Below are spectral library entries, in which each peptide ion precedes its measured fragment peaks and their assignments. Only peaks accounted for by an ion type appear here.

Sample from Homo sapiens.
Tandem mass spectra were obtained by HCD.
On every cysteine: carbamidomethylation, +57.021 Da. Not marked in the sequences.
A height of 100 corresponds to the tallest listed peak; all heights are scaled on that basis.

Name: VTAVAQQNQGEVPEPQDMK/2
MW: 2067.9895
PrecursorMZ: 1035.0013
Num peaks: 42
129.103 2 y1-H2O+
147.113 3 y1+
171.113 2 internal-AV
183.113 9 b2-H2O+
200.103 3 internal-AQ
201.123 2 b2+
254.150 21 b3-H2O+
257.125 3 internal-QQ
272.161 19 b3+
278.154 9 y2+
328.161 2 internal-AQQ
341.146 10 internal-PQD
343.198 12 internal-TAVA
343.235 7 a4+
371.230 10 b4+
393.181 6 y3+
424.258 3 b5-H2O+
442.266 4 b5+
567.242 6 internal-PEPQD
570.327 6 b6+
600.279 3 y5-H2O+
618.293 82 y5+
698.280 3 internal-PEPQDM
698.384 4 b7+
729.324 3 y6-H2O+
812.426 2 b8+
826.381 3 y7-H2O+
844.388 100 y7+
940.484 3 b9+
943.457 19 y8+
1072.500 2 y9+
1109.530 4 b11-NH3+
1126.548 8 b11+
1129.521 17 y10+
1208.594 2 b12-NH3+
1225.612 3 b12+
1240.551 3 y11-NH3+
1257.576 3 y11+
1371.625 15 y12+
1482.660 3 y13-NH3+
1610.724 2 y14-NH3+
1698.773 7 y15+
P(correct): 99%

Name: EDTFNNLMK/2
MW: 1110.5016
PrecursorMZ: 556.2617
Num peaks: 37
120.082 99 Imm-F
129.103 38 y1-H2O+
130.087 45 y1-NH3+
147.114 52 y1+
200.141 7 internal-NL-CO
217.083 11 a2+
221.130 33 internal-TF-CO
227.068 31 b2-H2O+
228.136 7 internal-NL
229.095 29 internal-NN
231.114 3 internal-TF-H2O
245.077 10 b2+
249.125 6 internal-TF
260.145 11 y2-H2O+
261.130 3 y2-NH3+
262.120 15 internal-FN
278.155 56 y2+
328.116 22 b3-H2O+
342.180 54 internal-NNL
359.178 5 internal-NLM
363.168 4 internal-TFN
376.165 9 internal-FNN
391.241 21 y3+
473.222 6 internal-NNLM
475.188 5 b4-H2O+
477.214 3 internal-TFNN
488.259 11 y4-NH3+
505.284 34 y4+
589.235 3 b5-H2O+
602.302 28 y5-NH3+
619.328 100 y5+
703.269 10 b6-H2O+
749.370 10 y6-NH3+
766.397 38 y6+
816.359 12 b7-H2O+
867.445 19 y7+
982.472 3 y8+
P(correct): 99%

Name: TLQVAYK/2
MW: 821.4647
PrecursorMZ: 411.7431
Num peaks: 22
129.103 13 y1-H2O+
130.088 7 y1-NH3+
136.077 17 Imm-Y
143.119 3 internal-VA-CO
147.114 11 y1+
171.115 1 internal-VA
187.146 100 a2+
197.130 2 b2-H2O+
200.141 2 internal-QV-CO
215.141 10 b2+
228.137 3 internal-QV
242.151 2 internal-LQ
292.170 2 y2-H2O+
299.173 10 internal-QVA
310.179 15 y2+
343.204 2 b3+
381.216 21 y3+
462.237 3 internal-QVAY
480.285 12 y4+
591.321 30 y5-NH3+
608.344 28 y5+
721.431 7 y6+
P(correct): 99%